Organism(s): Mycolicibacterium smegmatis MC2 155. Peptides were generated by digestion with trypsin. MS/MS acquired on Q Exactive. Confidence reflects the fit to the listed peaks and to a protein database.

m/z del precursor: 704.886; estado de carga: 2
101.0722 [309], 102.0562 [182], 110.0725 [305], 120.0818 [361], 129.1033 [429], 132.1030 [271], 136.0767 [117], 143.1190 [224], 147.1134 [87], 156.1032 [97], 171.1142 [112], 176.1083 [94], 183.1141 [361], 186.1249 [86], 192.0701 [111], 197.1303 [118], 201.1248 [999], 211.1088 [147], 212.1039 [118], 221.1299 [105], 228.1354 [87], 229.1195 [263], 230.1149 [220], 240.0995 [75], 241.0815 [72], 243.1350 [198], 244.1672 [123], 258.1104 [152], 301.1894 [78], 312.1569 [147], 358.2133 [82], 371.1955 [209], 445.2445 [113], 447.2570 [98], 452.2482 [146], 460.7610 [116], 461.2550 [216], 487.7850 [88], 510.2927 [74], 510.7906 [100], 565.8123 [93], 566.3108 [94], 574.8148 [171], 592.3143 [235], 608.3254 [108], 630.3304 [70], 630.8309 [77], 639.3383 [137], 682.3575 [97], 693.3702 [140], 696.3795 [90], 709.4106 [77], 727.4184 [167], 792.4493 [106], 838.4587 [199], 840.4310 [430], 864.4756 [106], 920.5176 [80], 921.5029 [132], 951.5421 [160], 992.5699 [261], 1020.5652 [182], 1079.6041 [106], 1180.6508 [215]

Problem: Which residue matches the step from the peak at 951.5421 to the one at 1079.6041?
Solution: The peaks are 128.0620 apart, matching glutamine (Q) with residue mass 128.0586.

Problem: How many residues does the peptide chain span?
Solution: Residue count: 12.

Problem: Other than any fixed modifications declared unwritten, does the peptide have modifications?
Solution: Nope.

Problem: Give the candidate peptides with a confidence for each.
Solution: EVTQLRHGVQEL
ID confidence: 0.99

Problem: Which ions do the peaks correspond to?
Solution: immonium Q 101.07 | a1 102.06 | immonium H 110.07 | y1 132.10 | a2 201.12 | b2-H2O 211.11 | int. TQ-H2O 212.10 | int. VQ 228.14 | b2 229.12 | int. TQ 230.11 | int. QE-H2O 240.10 | y2-H2O 243.14 | int. QE 258.11 | b3-H2O 312.16 | y3-H2O 371.20 | b8-H2O²⁺ 452.25 | b8²⁺ 461.26 | b9²⁺ 510.79 | b10-H2O²⁺ 565.81 | b10-H2O²⁺ M+1 566.31 | b10²⁺ 574.81 | b11-H2O²⁺ 630.33 | b11-NH3²⁺ 630.83 | b11²⁺ 639.34 | y6 682.36 | precursor-NH3²⁺ 696.38 | b6-H2O 709.41 | b6 727.42 | y7 838.46 | b7 864.48 | b8 921.50 | y8 951.54 | a9 992.57 | b9 1020.57 | y9 1079.60 | y10 1180.65